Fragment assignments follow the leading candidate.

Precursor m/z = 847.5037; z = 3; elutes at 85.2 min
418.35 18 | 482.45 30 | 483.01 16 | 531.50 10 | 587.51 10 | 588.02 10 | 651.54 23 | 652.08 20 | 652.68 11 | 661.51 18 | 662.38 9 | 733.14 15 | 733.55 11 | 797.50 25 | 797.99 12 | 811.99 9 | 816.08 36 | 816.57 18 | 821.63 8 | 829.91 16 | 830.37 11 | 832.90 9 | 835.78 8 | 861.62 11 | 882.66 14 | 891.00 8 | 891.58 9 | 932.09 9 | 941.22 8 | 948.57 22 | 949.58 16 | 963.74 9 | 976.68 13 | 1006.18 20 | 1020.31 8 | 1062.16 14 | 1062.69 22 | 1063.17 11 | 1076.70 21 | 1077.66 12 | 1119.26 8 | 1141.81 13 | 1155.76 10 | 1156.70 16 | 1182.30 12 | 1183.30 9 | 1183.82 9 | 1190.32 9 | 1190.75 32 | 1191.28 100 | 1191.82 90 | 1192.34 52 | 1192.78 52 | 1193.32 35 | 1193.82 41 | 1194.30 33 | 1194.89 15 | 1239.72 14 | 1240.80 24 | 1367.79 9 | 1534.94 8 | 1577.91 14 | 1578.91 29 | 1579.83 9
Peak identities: [(482.45, "b3^2+"), (651.54, "b6^2+"), (948.57, "y10"), (1076.70, "y11"), (418.35, "b1"), (661.51, "y7"), (949.58, "y10 iso1"), (733.14, "b7^2+"), (1239.72, "y12"), (1577.91, "y15"), (1062.16, "y17^2+"), (1077.66, "y11 iso1"), (861.62, "y9"), (531.50, "b2"), (587.51, "b5^2+"), (963.74, "b3"), (1183.82, "b17^2+"), (662.38, "y7 iso1"), (1367.79, "y13"), (891.00, "b10^2+")]
Best match: [+304.2071]-IIK[+304.2071]PLQYQSTVASGTVAR, 0.99
From protein: Nucleolar GTP-binding protein 2 (GNL2, Q13823)
Protein positions: 56-73
Precursor neutral mass: 2539.489 Da
Order taken from the database: P4-L5, A12-A17

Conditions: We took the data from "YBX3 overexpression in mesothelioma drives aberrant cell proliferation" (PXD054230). The sample material stems from Homo sapiens. OOPS (AGPC phase partition) interfaces and inputs solubilised in RapiGest, reduced, alkylated, trypsin digested, TMTpro labelled, high-pH reverse-phase fractionated; nano-LC C18 on Orbitrap Eclipse, DDA with TMT MS2/MS3. Sample conditions: material: cultured cells; extract: OOPS interface (RNA-bound proteins); mixed conditions: mesothelioma patient-derived cell lines 7T, 8T, 13T and healthy primary control cells. The enzyme used for digestion was trypsin. Dissociation method: CID. Low-resolution MS/MS; allow 0.5 m/z on fragment masses.